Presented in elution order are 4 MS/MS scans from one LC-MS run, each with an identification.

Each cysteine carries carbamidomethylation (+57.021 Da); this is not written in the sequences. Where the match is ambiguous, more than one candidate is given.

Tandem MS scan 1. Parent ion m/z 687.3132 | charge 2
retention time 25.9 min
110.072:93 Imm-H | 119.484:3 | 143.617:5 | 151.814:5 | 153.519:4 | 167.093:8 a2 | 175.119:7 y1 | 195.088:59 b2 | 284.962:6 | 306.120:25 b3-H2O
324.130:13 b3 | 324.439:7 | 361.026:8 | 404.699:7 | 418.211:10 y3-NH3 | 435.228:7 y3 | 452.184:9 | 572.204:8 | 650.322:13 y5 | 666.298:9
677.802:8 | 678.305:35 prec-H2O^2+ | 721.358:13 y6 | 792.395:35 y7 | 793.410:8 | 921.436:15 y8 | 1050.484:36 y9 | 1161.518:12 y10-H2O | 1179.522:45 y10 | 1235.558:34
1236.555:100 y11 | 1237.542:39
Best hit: HGQ(+0.98)EEAAQSPYR
Chance of being right: 0.85
Competing matches: HGQEEAAQSPYR via the M+1 peak 0.05
Bond coverage: 9 of 11

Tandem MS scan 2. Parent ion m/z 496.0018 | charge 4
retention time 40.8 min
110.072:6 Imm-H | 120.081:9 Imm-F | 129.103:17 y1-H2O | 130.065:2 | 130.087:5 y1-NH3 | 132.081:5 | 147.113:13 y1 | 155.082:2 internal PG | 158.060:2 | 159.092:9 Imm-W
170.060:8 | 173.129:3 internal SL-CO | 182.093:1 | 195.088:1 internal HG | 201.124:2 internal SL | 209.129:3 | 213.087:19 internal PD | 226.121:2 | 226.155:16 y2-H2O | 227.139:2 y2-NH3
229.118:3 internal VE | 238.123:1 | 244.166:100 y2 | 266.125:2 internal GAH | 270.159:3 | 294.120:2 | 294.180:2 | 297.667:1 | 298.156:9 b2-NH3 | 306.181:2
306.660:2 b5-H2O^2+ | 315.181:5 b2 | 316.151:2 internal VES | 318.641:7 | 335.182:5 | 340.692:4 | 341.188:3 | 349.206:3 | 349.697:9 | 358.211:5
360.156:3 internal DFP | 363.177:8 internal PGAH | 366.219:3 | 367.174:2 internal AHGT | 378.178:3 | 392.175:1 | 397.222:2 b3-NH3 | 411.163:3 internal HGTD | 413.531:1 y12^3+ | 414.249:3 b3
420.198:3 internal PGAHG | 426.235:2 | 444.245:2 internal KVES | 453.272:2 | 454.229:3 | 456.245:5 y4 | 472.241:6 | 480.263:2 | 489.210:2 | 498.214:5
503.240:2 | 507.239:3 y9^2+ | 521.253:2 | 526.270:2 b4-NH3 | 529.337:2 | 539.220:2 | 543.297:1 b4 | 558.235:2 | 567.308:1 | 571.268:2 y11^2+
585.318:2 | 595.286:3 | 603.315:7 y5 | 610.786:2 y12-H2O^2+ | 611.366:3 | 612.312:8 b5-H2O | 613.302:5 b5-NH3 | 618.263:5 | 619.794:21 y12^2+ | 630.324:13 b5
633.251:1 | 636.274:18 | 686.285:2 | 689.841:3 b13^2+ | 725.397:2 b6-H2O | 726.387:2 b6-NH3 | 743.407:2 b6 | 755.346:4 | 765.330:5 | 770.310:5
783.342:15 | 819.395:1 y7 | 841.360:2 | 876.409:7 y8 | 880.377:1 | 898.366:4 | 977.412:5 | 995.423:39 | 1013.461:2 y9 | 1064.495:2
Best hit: WKVESLPGAHGTDFPDPK
Chance of being right: 0.99
Bond coverage: 13 of 17

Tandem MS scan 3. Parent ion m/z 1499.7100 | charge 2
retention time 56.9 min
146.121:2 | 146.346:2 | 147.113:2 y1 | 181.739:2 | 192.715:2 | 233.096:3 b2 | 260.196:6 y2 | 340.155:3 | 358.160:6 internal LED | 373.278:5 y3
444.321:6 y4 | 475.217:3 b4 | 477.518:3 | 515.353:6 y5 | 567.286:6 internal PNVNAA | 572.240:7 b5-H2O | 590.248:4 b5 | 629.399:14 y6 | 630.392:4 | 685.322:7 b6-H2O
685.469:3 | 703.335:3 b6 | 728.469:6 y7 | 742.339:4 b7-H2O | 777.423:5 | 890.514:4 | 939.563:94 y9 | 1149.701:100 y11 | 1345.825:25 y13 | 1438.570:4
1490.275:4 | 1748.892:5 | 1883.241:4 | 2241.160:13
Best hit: TMLEDLGMDDEGDDDPVPLPNVNAAILK via the M+1 peak
Chance of being right: 0.90
Bond coverage: 14 of 27

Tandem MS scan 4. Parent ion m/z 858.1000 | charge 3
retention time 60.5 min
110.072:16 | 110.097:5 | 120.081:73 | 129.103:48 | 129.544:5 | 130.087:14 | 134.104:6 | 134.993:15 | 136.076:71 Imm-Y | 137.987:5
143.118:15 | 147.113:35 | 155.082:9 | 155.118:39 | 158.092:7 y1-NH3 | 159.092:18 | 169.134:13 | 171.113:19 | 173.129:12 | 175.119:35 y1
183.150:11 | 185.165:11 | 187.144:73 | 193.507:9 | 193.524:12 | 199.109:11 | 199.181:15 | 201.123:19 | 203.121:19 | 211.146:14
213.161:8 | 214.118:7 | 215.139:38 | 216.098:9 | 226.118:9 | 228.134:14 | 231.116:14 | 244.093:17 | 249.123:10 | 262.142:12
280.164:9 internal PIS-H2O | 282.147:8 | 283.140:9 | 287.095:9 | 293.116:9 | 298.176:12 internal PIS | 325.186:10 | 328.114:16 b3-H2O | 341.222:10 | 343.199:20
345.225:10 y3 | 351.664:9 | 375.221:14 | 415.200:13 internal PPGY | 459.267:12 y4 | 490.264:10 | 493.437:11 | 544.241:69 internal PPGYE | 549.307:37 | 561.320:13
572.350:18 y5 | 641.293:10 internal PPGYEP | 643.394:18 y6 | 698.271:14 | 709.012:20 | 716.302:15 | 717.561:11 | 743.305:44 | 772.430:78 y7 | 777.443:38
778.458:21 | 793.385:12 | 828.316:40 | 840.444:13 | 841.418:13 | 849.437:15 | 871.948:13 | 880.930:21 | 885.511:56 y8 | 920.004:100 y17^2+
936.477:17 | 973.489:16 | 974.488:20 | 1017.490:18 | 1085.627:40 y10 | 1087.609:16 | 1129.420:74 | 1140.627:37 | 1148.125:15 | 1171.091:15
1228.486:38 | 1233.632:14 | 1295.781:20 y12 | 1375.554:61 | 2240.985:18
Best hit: ETN(+0.98)SDSVPPGYEPISLLEALNGLR
Chance of being right: 0.90
Bond coverage: 10 of 23

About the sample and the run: This one is from Homo sapiens. The sample was digested using trypsin. The fragmentation method was HCD.